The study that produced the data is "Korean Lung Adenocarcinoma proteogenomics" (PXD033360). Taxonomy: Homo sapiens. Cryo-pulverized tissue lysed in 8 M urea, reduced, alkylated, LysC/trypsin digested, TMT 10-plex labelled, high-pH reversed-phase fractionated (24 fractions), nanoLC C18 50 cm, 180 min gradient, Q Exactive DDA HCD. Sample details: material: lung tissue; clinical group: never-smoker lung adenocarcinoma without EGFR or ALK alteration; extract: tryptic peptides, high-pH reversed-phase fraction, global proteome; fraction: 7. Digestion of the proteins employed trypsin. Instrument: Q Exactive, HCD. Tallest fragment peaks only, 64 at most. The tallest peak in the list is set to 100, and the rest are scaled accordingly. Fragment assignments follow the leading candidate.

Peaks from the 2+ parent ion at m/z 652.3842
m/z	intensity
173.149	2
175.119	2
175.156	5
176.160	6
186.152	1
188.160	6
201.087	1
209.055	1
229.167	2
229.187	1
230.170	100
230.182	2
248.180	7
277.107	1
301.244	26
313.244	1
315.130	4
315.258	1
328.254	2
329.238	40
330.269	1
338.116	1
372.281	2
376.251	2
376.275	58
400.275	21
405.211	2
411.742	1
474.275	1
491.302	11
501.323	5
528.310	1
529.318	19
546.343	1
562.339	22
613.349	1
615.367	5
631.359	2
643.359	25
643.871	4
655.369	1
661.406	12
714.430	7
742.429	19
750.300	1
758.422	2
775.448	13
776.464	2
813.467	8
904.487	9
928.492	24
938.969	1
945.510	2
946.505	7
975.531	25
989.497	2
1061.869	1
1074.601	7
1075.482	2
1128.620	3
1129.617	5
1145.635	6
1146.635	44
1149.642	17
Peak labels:
376.28  y1
491.30  y2
562.34  y3
661.41  y4
775.45  y5
904.49  y6
975.53  y7
329.24  b1
400.28  b2
529.32  b3
643.36  b4
742.43  b5
813.47  b6
928.49  b7
474.28  y2-NH3
758.42  y5-NH3
301.24  a1
372.28  a2
501.32  a3
615.37  a4
714.43  a5
643.87  prec-NH3++
201.09  int AE
315.13  int AEN
230.17  cleaved tag
Best hit: [+229.1629]-VAENVADK[+229.1629], 0.99
Mods: a TMT 6/10/11-plex tag on the N-terminus and a TMT 6/10/11-plex tag on K8; Formula: C51[13C]8H100N12[15N]2O18; Calculated monoisotopic mass: 1302.7549 Da; Mass error: -0.8 ppm; Bonds covered: 7 of 7; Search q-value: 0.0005; From protein: Protein GOLM2 (GOLM2, Q6P4E1)